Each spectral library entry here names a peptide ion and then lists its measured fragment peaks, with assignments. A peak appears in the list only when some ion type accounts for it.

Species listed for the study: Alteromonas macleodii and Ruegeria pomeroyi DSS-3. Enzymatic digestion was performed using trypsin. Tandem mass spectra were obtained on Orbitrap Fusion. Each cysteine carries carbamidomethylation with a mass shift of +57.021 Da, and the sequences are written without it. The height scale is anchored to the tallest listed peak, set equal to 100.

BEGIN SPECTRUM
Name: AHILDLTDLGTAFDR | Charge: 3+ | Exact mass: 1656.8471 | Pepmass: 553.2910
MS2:
175.119|91% (y1); 181.108|13% (a2); 199.071|14% (int(TD-H2O)); 201.123|32% (int(LD-CO)); 209.103|77% (b2); 217.082|17% (int(TD)); 229.117|15% (int(LD)); 322.187|72% (b3)
324.658|12% (y6-H2O++); 435.272|16% (b4); 437.214|43% (y3); 508.252|50% (y4); 550.299|61% (b5); 609.300|31% (y5); 648.309|47% (y6-H2O); 663.381|34% (b6)
666.320|100% (y6); 746.420|14% (b7-H2O); 761.387|18% (y7-H2O); 779.400|17% (y7); 861.447|13% (b8-H2O); 876.424|11% (y8-H2O); 879.455|53% (b8); 894.428|12% (y8)
END SPECTRUM
Probability correct: 99%

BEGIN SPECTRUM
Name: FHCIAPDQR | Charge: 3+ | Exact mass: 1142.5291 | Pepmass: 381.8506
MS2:
157.134|10% (int(IA-CO)); 158.092|4% (y1-NH3); 175.119|17% (y1); 185.128|5% (int(IA)); 213.087|5% (int(PD)); 257.140|4% (a2); 258.132|15% (y4++); 285.135|47% (b2)
285.167|5% (y2-H2O); 298.097|4% (int(HC)); 303.178|100% (y2); 418.205|14% (y3); 445.166|45% (b3); 498.231|5% (y4-NH3); 515.258|48% (y4); 558.249|11% (b4)
END SPECTRUM
Probability correct: 99%